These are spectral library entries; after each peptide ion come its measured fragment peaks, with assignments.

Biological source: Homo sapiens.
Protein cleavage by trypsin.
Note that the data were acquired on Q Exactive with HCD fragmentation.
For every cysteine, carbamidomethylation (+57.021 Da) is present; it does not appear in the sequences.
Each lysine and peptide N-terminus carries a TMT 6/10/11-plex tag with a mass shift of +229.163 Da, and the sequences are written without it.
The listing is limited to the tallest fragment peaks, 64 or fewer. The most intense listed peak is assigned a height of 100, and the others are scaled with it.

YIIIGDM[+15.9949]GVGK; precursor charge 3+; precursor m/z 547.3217
120.081 2
133.086 2
136.039 1
136.076 1 imm. Y
177.069 2 int. M[+15.9949]G-CO
182.045 3
186.153 1
188.160 1
199.072 3
205.064 4 int. M[+15.9949]G
210.088 2
212.139 1
230.170 28 tag ion
248.181 7
256.093 3
263.069 4 int. DM[+15.9949]
267.108 1
286.140 5 int. IGD
292.129 2
302.081 2
304.133 2 int. M[+15.9949]GV
313.114 2
320.092 7 int. GDM[+15.9949]
359.213 3
365.239 8 a1
366.178 3
366.746 2
376.276 16 y1
392.229 1
393.233 24 b1
430.282 2
432.295 3
433.297 100 y2
436.783 6
472.300 5
478.322 8 a2
489.360 3
506.318 45 b2
508.803 2
513.331 3
528.844 2
532.365 8 y3
549.333 5
558.337 5
579.368 2
584.372 2
589.387 21 y4
591.406 6 a3
601.339 2
618.405 2
619.402 55 b3
636.389 3
662.327 2
671.907 2
672.419 2
732.486 16 b4
789.509 7 b5
806.533 2
844.470 2 y7-CH4SO
904.534 22 b6
1044.589 3 b8-CH4SO
Match confidence: 0.99

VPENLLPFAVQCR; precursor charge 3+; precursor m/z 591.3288
120.081 15 imm. F
141.102 4
158.092 4 y1-NH3
169.097 5
173.150 1
175.119 10 y1
191.118 2 int. FA-CO
217.133 21 int. PF-CO
219.113 4 int. FA
227.103 3 int. PE
227.114 7
230.170 26 tag ion
245.128 16 int. PF
248.180 6
272.070 2
301.243 13 a1
316.166 24 int. PFA
318.123 7 y2-NH3
319.677 1
328.235 2
329.239 62 b1
335.149 5 y2
341.146 12 int. PEN
376.276 4
377.228 1
387.238 4
415.234 5 int. PFAV
428.171 4
429.155 4
439.222 4 y7++
446.181 4 y3-NH3
454.230 2 int. PENL
463.207 6 y3
468.279 1
475.275 2
489.812 3
527.340 4 a3
543.295 2 int. PFAVQ
555.334 27 b3
562.276 10 y4
589.313 8
602.895 4
603.396 5
607.357 2
633.314 30 y5
638.346 2
641.385 10 a4
652.427 1
668.373 4
669.377 100 b4
669.436 2
688.382 4
693.948 2
702.955 2
754.468 23 a5
760.000 2
780.383 29 y6
782.461 38 b5
786.427 1
795.513 4
859.422 2
860.406 6 y7-NH3
877.434 83 y7
895.547 6 b6
Match confidence: 0.99

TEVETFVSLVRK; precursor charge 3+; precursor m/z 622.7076
120.081 16 imm. F
133.043 18
155.082 8
158.092 6
176.160 8
183.149 13
188.160 10
201.124 17
211.145 7
215.139 8
229.118 8
230.170 100 tag ion
241.082 7
248.181 25
253.093 14
281.070 7
294.218 8
298.097 10
358.247 11
376.276 88 y1
408.771 25
413.124 8
422.266 6
422.768 63
460.261 12 b2
465.313 15
479.310 23
487.308 15
505.319 36
515.303 16
515.350 8 y2-NH3
529.834 20
543.832 74
559.330 8 b3
561.356 15
576.356 45
580.971 9
581.304 11
586.340 11
594.355 32
607.852 7
608.353 99
614.420 11 y3-NH3
662.403 16
664.896 19
686.403 7
687.390 21
688.379 14
699.416 12
704.415 16
744.910 7
754.930 14
768.452 7 y11++
771.405 7 b5-H2O
789.421 15 b5
791.447 8
814.536 11 y5-NH3
854.495 11
854.995 27
884.409 9
936.488 10 b6
941.921 12
1001.581 7
1215.695 7
Match confidence: 0.99